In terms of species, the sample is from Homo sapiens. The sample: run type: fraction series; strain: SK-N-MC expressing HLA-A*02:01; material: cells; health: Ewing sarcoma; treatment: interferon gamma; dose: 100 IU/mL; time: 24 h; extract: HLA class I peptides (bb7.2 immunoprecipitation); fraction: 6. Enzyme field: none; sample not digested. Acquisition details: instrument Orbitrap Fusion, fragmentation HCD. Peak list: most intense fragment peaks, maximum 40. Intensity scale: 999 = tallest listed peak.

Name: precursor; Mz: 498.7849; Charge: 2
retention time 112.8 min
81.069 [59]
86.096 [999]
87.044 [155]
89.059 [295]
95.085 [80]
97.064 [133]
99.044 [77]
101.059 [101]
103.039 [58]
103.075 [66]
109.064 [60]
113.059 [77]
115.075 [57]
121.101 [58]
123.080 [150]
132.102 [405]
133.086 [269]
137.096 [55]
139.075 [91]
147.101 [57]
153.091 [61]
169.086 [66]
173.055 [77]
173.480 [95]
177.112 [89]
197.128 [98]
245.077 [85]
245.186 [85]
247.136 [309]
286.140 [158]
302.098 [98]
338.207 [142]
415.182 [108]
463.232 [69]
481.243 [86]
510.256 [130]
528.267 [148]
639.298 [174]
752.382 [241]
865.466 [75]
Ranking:
#1 [Gln->pyro-Glu]-QLLGDELLL (secure, 99%)
Modifications: cyclisation to pyroglutamate on the N-terminus
Formula: C46H77N9O15
Calculated monoisotopic mass: 995.5539 Da
Intensity explained: 50%
Cleavages seen: 5 of 8
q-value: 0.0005
Species: Homo sapiens
Neutral mass: 995.555 Da
Fragment ions:
81.069 [59] "?"
86.096 [999] "imm(L/I)"
87.044 [155] "?"
89.059 [295] "?"
95.085 [80] "?"
97.064 [133] "?"
99.044 [77] "?"
101.059 [101] "?"
103.039 [58] "?"
103.075 [66] "?"
109.064 [60] "?"
113.059 [77] "?"
115.075 [57] "?"
121.101 [58] "?"
123.080 [150] "?"
132.102 [405] "y1"
133.086 [269] "?"
137.096 [55] "?"
139.075 [91] "?"
147.101 [57] "?"
153.091 [61] "?"
169.086 [66] "?"
173.055 [77] "internal GD"
173.480 [95] "?"
177.112 [89] "?"
197.128 [98] "a2"
245.077 [85] "internal DE"
245.186 [85] "y2"
247.136 [309] "?"
286.140 [158] "internal LGD"
302.098 [98] "internal GDE"
338.207 [142] "b3"
415.182 [108] "internal LGDE"
463.232 [69] "?"
481.243 [86] "?"
510.256 [130] "b5"
528.267 [148] "?"
639.298 [174] "b6"
752.382 [241] "b7"
865.466 [75] "b8"